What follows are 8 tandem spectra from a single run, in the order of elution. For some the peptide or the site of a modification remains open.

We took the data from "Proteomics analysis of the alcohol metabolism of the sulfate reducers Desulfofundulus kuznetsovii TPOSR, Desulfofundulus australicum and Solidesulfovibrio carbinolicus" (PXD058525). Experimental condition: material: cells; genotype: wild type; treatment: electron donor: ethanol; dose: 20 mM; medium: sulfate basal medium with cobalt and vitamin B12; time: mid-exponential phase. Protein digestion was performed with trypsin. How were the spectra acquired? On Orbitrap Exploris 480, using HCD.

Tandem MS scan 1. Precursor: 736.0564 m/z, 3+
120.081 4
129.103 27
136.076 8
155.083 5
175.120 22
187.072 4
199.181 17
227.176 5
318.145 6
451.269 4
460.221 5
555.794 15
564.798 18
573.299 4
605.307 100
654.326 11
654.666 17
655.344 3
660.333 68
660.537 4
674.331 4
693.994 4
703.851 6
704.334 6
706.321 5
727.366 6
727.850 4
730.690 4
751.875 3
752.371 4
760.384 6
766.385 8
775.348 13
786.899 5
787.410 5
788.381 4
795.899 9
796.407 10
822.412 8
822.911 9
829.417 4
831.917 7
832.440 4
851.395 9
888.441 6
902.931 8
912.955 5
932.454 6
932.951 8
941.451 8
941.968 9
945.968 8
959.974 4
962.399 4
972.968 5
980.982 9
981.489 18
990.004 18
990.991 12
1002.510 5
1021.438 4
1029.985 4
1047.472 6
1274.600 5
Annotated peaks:
175.120,y1 +R
564.798,y9^2
703.851,y11^2 +YD
760.384,y12^2 +L
795.899,y13^2 +A
912.955,y15^2 +YA
941.451,y16^2 +G
990.004,y17^2 +P
660.333,y17^3
227.176,b2 +LL
555.794,y9-18^2
751.875,y12-17^2
786.899,y13-18^2
822.412,y14-18^2
822.911,y14-17^2
932.454,y16-18^2
932.951,y16-17^2
980.982,y17-18^2
981.489,y17-17^2
199.181,a2
318.145,PGY internal
460.221,PGYAA internal
136.076,immonium Y
752.371,y12-17^2 13C
796.407,y13^2 13C
Best hit: LLPGYAALYDPSRVENRDR picked at isotope +1 (prob. 0.90)

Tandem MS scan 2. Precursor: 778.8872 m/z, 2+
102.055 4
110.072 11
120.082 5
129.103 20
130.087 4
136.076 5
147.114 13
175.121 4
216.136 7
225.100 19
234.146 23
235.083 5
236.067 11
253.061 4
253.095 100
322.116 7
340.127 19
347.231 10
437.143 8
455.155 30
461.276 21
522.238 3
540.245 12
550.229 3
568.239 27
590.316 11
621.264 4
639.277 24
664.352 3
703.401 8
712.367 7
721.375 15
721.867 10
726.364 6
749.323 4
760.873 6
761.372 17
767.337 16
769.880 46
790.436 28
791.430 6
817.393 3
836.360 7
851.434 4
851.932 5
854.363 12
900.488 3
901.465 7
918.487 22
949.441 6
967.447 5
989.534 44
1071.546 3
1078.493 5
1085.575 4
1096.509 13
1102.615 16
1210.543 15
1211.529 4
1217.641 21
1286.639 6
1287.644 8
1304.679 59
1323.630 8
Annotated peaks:
147.114,y1 +K
234.146,y2 +S
347.231,y3 +L
461.276,y4 +N
590.316,y5 +E
703.401,y6 +L
790.436,y7 +S
918.487,y8 +Q
989.534,y9 +A
1102.615,y10 +L
1217.641,y11 +D
1304.679,y12 +S
721.375,y13^2 +H
253.095,b2 +DH
340.127,b3 +S
455.155,b4 +D
568.239,b5 +L
639.277,b6 +A
767.337,b7 +Q
854.363,b8 +S
967.447,b9 +L
1096.509,b10 +E
1210.543,b11 +N
1323.630,b12 +L
129.103,y1-18
130.087,y1-17
216.136,y2-18
900.488,y8-18
901.465,y8-17
1287.644,y12-17
712.367,y13-18^2
235.083,b2-18
322.116,b3-18
437.143,b4-18
550.229,b5-18
621.264,b6-18
749.323,b7-18
836.360,b8-18
949.441,b9-18
1078.493,b10-18
540.245,b10-17^2
225.100,a2
769.880,prec-18^2
102.055,immonium E
110.072,immonium H
Best hit: DHSDLAQSLENLSK (prob. 0.99)

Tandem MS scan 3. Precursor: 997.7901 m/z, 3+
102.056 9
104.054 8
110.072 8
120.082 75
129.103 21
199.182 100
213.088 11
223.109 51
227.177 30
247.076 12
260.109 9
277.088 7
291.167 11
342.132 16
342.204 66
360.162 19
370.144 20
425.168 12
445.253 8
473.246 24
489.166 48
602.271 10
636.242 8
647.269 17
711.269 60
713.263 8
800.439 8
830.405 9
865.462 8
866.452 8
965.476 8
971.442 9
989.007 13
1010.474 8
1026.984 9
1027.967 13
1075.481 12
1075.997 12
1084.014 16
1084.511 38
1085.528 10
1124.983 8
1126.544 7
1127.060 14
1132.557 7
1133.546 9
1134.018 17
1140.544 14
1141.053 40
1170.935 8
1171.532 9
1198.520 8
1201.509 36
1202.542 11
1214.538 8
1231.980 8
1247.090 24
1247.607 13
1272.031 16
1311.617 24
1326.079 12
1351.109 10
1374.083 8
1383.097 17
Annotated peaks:
223.109,y2 +FG
370.144,y3 +M(ox)
711.269,y6 +PDE
1383.097,y24^2
227.177,b2 +LI
342.204,b3 +D
473.246,b4 +M
830.405,b7 +LED
1026.984,b18^2
1084.511,b19^2 +D
1141.053,b20^2 +L
1247.090,b22^2 +PD
1311.617,b23^2 +E
647.269,y6-64
1374.083,y24-18^2
1075.481,b19-18^2
1075.997,b19-17^2
199.182,a2
445.253,a4
213.088,PD internal
247.076,DM internal
277.088,EM(ox) internal
342.132,PDE internal
360.162,IDM internal
489.166,PDEM(ox) internal
636.242,PDEM(ox)F internal
102.056,immonium E
104.054,immonium M
110.072,immonium H
120.082,immonium F
Best hit: LIDMLEDNEDVQKVHSN(deam)ADLPDEM(ox)FG (prob. 0.40); LIDMLEDN(deam)EDVQKVHSNADLPDEM(ox)FG (prob. 0.35); LIDMLEDNEDVQ(deam)KVHSNADLPDEM(ox)FG (prob. 0.10)
Too few site-determining ions to place the modification firmly.

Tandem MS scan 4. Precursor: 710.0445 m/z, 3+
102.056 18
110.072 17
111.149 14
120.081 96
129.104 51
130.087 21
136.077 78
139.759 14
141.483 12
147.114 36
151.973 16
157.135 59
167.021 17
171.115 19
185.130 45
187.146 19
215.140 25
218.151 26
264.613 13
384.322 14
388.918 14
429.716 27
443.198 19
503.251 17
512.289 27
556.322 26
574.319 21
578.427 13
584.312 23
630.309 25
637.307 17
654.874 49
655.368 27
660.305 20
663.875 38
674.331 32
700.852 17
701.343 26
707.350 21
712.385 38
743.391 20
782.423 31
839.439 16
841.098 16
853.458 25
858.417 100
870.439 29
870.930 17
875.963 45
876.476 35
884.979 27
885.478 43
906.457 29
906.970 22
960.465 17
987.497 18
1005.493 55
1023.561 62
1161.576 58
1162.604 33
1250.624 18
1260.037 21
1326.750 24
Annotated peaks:
147.114,y1 +K
218.151,y2 +A
574.319,y6
782.423,y8 +AH
853.458,y9 +A
1023.561,y11 +GL
512.289,y11^2
630.309,b6
743.391,b7 +L
858.417,b8 +D
429.716,b8^2
1005.493,b9 +F
503.251,b9^2
1161.576,b11 +VG
870.439,b17^2
129.104,y1-18
130.087,y1-17
556.322,y6-18
987.497,b9-18
102.056,a1
110.072,immonium H
120.081,immonium F
Best hit: ERAMAALDFVGLAAHADAVAK picked at isotope +1 (prob. 0.99)

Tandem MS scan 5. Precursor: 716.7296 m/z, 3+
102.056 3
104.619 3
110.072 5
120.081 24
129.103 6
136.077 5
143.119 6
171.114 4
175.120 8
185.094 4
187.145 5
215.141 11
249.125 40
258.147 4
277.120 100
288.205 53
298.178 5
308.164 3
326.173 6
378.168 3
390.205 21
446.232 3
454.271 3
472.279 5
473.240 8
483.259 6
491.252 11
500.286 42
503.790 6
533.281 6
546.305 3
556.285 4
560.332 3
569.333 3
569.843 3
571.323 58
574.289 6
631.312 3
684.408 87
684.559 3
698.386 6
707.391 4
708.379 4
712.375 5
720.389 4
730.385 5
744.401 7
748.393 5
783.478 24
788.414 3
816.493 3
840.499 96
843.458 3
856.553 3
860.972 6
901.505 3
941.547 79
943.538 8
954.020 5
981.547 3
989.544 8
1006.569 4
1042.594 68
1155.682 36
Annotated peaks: -
Best hit: unknown

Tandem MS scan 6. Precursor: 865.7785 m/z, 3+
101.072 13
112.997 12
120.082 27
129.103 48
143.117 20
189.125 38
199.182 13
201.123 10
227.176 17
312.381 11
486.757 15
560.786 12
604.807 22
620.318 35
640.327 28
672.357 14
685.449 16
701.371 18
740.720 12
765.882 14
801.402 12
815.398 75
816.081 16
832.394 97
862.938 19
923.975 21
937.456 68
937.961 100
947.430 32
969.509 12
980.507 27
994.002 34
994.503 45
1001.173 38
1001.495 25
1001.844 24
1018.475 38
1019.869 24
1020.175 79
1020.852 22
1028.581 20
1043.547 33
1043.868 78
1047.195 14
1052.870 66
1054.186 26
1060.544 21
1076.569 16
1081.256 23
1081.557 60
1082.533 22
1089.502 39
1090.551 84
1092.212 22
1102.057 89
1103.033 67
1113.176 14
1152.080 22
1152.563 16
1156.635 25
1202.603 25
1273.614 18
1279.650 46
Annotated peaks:
620.318,y5
832.394,y7 +PD
947.430,y8 +D
1018.475,y9 +A
1089.502,y10 +A
1202.603,y11 +L
604.807,b11^2
1279.650,b12 +A
640.327,b12^2
672.357,b6-18
486.757,b9-18^2
560.786,b10-17^2
101.072,immonium Q
120.082,immonium F
Best hit: GRYELAAQTFAAILAADPDNPYAR picked at isotope +1 (prob. 0.90)

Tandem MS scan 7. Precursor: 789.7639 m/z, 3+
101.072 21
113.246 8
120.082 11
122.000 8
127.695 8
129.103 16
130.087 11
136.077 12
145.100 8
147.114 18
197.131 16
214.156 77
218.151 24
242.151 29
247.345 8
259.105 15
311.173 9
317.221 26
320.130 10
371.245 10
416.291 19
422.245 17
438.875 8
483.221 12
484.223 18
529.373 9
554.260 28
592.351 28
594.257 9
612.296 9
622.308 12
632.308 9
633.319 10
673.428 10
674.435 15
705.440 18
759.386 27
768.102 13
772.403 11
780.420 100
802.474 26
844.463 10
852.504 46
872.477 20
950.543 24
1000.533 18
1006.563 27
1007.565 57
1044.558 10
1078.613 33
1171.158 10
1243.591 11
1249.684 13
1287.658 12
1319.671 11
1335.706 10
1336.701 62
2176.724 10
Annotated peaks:
147.114,y1 +K
422.245,y4 +AGF
592.351,y6 +GI
705.440,y7 +L
852.504,y8 +F
371.245,b3 +TLR
759.386,b6 +QEM
872.477,b7 +I
1000.533,b8 +Q
1287.658,b11 +ATD
129.103,y1-18
130.087,y1-17
197.131,b2-18
242.151,GIA internal
101.072,immonium Q
120.082,immonium F
Best hit: TLRQEMIQATDQVFLGIAGFK picked at isotope +1 (prob. 0.99)

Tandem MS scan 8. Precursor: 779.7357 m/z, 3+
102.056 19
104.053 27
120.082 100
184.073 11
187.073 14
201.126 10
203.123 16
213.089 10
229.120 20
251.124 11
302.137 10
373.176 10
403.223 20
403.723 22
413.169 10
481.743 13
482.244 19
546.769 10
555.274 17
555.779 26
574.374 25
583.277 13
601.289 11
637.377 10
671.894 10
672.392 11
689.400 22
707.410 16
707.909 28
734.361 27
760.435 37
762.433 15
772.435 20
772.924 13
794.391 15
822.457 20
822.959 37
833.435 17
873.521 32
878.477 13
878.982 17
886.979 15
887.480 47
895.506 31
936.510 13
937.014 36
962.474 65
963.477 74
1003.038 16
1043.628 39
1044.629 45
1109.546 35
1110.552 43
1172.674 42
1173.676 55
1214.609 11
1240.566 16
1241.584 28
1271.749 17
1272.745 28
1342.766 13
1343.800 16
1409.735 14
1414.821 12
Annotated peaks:
794.391,y7
1409.735,y12
895.506,y16^2
886.979,y16-17^2
184.073,b3-18
102.056,immonium E
104.053,immonium M
120.082,immonium F
887.480,y16-17^2 13C
Best hit: GSGETDPAVLFLELLESGMKSR picked at isotope +1 (prob. 0.50)